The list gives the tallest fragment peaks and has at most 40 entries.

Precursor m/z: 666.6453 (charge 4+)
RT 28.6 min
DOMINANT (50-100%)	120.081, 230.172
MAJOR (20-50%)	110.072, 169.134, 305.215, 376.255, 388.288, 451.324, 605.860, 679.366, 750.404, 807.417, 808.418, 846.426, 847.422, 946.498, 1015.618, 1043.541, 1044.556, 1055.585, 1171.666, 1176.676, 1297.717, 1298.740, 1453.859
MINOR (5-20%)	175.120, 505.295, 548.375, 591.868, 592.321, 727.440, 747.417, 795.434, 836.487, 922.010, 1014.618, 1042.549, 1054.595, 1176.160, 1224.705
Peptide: (+304.21)-AESWK(+304.21)PADTEGK(+304.21)K(+304.21) 0.90
Mods: a TMTpro tag on the N-terminus, a TMTpro tag on K5, a TMTpro tag on K12 and a TMTpro tag on K13
Molecular formula: C95[13C]28H199N21[15N]8O34
Calculated monoisotopic mass: 2662.5436 Da
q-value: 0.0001
Stretches of unproven order: W4-K5, P6-D8, T9-K12
What each peak is:
| m/z | ion |
|---|---|
| 451.324 | y1 |
| 1453.859 | y8 |
| 727.440 | y8^2 |
| 376.255 | b1 |
| 505.295 | b2 |
| 592.321 | b3 |
| 605.860 | b5^2 |
| 747.417 | b8^2 |
| 305.215 | cleaved tag |
Apparently also in the isolation window: (+304.21)-TASDAGFPVGSHVQYR/3 at m/z 666.02, with y1 175.120, b4 679.366, b5 750.404, b6 807.417, y7 846.426, y9 1042.549

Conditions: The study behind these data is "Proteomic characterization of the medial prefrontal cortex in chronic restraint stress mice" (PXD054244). The sample material stems from Mus musculus. Sample conditions: material: medial prefrontal cortex. The proteins underwent trypsin digestion. Instrument used: Orbitrap Fusion Lumos.